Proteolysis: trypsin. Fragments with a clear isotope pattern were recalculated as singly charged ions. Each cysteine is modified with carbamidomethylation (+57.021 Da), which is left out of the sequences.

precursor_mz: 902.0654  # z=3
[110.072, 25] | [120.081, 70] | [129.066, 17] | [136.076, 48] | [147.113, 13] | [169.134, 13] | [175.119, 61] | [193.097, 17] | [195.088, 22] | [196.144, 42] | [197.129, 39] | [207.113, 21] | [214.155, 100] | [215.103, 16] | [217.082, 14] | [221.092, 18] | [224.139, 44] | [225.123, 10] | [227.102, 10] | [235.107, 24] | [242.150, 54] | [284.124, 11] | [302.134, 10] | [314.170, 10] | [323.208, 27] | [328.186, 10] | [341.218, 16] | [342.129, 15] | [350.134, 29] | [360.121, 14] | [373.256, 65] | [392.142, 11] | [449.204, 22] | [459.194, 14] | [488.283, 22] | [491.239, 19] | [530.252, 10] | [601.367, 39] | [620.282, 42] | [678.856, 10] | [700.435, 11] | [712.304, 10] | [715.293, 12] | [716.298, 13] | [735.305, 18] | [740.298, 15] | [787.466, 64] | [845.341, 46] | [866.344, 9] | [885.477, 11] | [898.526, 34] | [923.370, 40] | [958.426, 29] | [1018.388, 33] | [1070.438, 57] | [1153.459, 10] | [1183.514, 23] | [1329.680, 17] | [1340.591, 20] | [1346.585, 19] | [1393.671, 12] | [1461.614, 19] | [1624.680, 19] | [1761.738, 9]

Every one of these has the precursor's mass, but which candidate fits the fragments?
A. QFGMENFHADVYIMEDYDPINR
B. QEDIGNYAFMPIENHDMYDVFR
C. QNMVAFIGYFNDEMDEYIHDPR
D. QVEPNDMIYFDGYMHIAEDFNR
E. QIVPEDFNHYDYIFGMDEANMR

The answer is E, QIVPEDFNHYDYIFGMDEANMR.

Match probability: 99%
Assignments: 110.07: H immonium | 120.08: F immonium | 136.08: Y immonium | 169.13: int VP-CO | 175.12: y1 | 197.13: int VP | 214.16: a2 | 224.14: b2-H2O | 225.12: b2-NH3 | 227.10: int PE | 242.15: b2 | 302.13: y5-NH3^2 | 323.21: b3-H2O | 341.22: b3 | 342.13: int PED | 491.24: y4 | 620.28: y5 | 735.31: y6 | 740.30: int PEDFNH | 866.34: y7 | 923.37: y8 | 1070.44: y9 | 1183.51: y10 | 1340.59: b11-H2O | 1346.59: y11 | 1461.61: y12 | 1624.68: y13 | 1761.74: y14